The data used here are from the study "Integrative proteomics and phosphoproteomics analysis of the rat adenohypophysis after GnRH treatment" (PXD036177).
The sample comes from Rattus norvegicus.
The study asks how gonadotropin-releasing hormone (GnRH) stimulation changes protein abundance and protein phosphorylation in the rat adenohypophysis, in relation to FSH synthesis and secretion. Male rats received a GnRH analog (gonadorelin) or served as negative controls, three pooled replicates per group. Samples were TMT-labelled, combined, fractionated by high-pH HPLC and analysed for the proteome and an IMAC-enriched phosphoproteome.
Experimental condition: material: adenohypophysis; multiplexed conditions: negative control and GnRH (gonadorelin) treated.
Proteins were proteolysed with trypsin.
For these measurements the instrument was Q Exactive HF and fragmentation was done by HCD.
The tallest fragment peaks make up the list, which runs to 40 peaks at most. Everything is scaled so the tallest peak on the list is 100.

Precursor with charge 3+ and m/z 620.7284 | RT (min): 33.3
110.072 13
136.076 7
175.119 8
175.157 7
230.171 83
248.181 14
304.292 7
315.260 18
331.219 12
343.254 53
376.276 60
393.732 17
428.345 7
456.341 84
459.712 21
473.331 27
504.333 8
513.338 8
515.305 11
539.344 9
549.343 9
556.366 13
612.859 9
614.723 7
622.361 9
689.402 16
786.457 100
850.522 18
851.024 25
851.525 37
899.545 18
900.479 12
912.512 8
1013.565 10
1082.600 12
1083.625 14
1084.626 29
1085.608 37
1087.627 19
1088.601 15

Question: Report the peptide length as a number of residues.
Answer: 10 residues.

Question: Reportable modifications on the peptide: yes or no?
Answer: Yes, report a TMT 6/10/11-plex tag on the N-terminus, a TMT 6/10/11-plex tag on K5 and a TMT 6/10/11-plex tag on K10.

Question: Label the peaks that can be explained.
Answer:
ion	m/z
whole tag	230.17
a1	315.26
b1	343.25
y1	376.28
y5++	393.73
y2	504.33
parent-H2O+++	614.72
y4	689.40
y5	786.46

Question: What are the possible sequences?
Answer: [TMT6plex]-LFQVK[TMT6plex]PANQK[TMT6plex]
Confidence in the match: 0.98

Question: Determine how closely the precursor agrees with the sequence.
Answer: Theoretical m/z = 620.7273, thus error = +1.7 ppm.

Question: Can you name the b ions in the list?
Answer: b1.

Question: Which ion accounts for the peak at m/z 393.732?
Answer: The annotation at m/z 393.732 is y5++, which stands for the last 5 residues (PANQK), charge 2+.